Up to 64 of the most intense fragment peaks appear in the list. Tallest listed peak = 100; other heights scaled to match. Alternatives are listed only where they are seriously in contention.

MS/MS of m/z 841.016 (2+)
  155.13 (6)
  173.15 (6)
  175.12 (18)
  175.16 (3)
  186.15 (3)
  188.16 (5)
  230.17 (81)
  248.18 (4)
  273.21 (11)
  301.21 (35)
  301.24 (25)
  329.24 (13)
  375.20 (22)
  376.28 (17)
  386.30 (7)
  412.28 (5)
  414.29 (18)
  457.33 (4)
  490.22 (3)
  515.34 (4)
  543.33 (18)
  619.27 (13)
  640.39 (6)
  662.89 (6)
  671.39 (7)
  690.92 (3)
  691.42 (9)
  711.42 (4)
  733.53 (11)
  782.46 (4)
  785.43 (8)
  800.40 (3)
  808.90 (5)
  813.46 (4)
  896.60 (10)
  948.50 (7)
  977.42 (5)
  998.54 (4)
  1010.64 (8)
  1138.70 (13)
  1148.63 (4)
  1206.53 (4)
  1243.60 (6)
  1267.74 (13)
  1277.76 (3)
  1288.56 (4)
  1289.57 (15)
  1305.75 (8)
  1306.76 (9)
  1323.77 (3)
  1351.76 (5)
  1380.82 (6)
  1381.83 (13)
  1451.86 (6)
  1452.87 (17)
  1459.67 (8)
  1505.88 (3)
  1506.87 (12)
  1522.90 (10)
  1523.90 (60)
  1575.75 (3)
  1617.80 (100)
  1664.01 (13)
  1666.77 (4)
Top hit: (tmt)-AIEQNYK(tmt)K(tmt)
Est. probability: 0.99
Alternatives: none close
Modified residues: a TMT 6/10/11-plex tag on the N-terminus, a TMT 6/10/11-plex tag on K7 and a TMT 6/10/11-plex tag on K8 | Elemental formula: C68[13C]12H132N15[15N]3O20 | Explained intensity: 39% | Bonds covered: 7 of 7 | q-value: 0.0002
Fragment assignments: cleaved tag at 230.17; a1 at 273.21; b1 at 301.21; y1 at 376.28; a2 at 386.30; b2 at 414.29; a3 at 515.34; b3 at 543.33; b4 at 671.39; y7 2+ at 690.92; y2 at 733.53; b5 at 785.43; y3 at 896.60; b6 at 948.50; y4 at 1010.64; y5 at 1138.70; y6 at 1267.74; a7 at 1277.76; b7 at 1305.75; b7 iso1 at 1306.76; y7 at 1380.82

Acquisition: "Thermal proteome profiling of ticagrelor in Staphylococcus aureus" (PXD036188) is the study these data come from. The sample under study is from Staphylococcus aureus. The sample: tmt mix: ticagrelor doses and temperatures (2D thermal proteome profiling). The enzyme used for digestion was trypsin. Acquisition was done on Q Exactive.